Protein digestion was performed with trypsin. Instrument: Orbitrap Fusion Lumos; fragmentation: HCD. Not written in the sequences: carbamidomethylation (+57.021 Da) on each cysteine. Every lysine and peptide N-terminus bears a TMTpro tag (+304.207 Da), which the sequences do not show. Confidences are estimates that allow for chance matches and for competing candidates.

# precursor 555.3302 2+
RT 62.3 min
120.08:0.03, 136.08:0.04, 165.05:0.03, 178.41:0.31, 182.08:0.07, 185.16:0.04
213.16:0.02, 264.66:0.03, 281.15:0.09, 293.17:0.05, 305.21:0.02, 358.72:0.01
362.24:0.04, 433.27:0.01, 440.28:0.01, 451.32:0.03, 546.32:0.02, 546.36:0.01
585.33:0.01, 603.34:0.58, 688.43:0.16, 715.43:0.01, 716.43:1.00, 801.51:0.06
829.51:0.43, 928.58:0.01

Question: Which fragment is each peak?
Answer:
- y1, 182.08
- y2, 281.15
- b1, 362.24
- b3, 546.32
- b4, 603.34
- b5, 716.43
- b6, 829.51
- b7, 928.58
- b4-H2O, 585.33
- a5, 688.43
- a6, 801.51
- int(LV-CO), 185.16
- int(LV), 213.16
- Imm-Y, 136.08
- whole tag, 305.21

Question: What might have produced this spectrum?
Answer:
1. GPSGLLVY (prob. 0.99)

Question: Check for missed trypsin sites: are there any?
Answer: Missed sites: 0.

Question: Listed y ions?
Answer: y1 and y2.

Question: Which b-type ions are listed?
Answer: b1, b3, b4, b5, b6 and b7.